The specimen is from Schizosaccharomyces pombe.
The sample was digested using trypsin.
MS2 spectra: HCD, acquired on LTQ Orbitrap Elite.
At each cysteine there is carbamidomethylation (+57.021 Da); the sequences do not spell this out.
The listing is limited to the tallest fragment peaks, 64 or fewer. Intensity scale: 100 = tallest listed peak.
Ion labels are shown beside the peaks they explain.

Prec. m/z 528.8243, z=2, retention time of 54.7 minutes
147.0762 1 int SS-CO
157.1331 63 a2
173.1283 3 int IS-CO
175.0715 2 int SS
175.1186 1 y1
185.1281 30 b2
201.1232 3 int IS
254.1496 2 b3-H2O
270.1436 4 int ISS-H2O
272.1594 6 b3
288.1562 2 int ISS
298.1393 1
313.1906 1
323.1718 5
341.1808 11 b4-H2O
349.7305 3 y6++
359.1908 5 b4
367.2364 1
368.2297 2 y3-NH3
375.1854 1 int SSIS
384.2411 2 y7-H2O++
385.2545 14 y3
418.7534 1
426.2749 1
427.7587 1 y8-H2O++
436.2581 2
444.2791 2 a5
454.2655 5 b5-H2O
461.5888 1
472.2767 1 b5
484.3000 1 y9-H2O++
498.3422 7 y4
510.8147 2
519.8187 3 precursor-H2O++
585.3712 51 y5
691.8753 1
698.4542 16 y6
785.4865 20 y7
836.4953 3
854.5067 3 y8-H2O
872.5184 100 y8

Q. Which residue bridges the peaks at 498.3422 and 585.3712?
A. The gap amounts to 87.0290; the matching residue is serine (S) at residue mass 87.0320.

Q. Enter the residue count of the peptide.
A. It has 10 residues.

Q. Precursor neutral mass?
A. The m/z less the proton mass (1.00728), all multiplied by 2, is 1055.634 Da.

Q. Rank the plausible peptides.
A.
1. AISSISLPLR, 99%

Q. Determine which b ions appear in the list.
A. b2, b3, b4 and b5.